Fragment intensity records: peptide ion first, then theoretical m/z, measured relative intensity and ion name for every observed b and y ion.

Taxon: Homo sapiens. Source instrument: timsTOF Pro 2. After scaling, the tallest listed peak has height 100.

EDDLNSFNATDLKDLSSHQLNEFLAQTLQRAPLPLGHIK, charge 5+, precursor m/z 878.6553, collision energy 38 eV
360.104 ... 32 = b(3)
664.414 ... 52 = y(6)
722.443 ... 69 = y(13)²⁺
786.473 ... 77 = y(14)²⁺
821.991 ... 68 = y(15)²⁺
874.551 ... 45 = y(8)
878.533 ... 100 = y(16)²⁺
952.067 ... 37 = y(17)²⁺
1006.411 ... 34 = b(9)

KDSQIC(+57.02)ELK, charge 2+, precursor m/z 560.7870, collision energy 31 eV
260.197 ... 24 = y(2)
331.161 ... 36 = b(3)
389.239 ... 27 = y(3)
459.220 ... 27 = b(4)
549.270 ... 70 = y(4)
572.304 ... 48 = b(5)
662.354 ... 44 = y(5)
732.334 ... 26 = b(6)
790.413 ... 26 = y(6)
861.377 ... 69 = b(7)
877.445 ... 94 = y(7)
974.461 ... 62 = b(8)
992.472 ... 100 = y(8)

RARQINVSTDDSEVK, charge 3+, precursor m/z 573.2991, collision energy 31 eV
246.181 ... 15 = y(2)
370.220 ... 22 = b(6)²⁺
419.754 ... 30 = b(7)²⁺
462.256 ... 15 = y(4)
463.270 ... 44 = b(8)²⁺
571.307 ... 26 = b(10)²⁺
577.283 ... 12 = y(5)
628.821 ... 40 = b(11)²⁺
672.337 ... 36 = b(12)²⁺
692.310 ... 9 = y(6)
736.858 ... 100 = b(13)²⁺
786.392 ... 27 = b(14)²⁺
793.357 ... 10 = y(7)
880.389 ... 13 = y(8)

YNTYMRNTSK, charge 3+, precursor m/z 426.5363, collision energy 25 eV
278.114 ... 29 = b(2)
450.224 ... 50 = y(7)²⁺
500.748 ... 62 = y(8)²⁺
557.769 ... 100 = y(9)²⁺
605.337 ... 11 = y(5)
736.377 ... 29 = y(6)
899.440 ... 40 = y(7)

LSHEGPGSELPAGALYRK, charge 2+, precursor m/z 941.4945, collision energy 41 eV
466.277 ... 49 = y(3)
467.225 ... 64 = b(4)
524.246 ... 62 = b(5)
765.353 ... 69 = b(8)
875.510 ... 100 = y(8)
1007.479 ... 71 = b(10)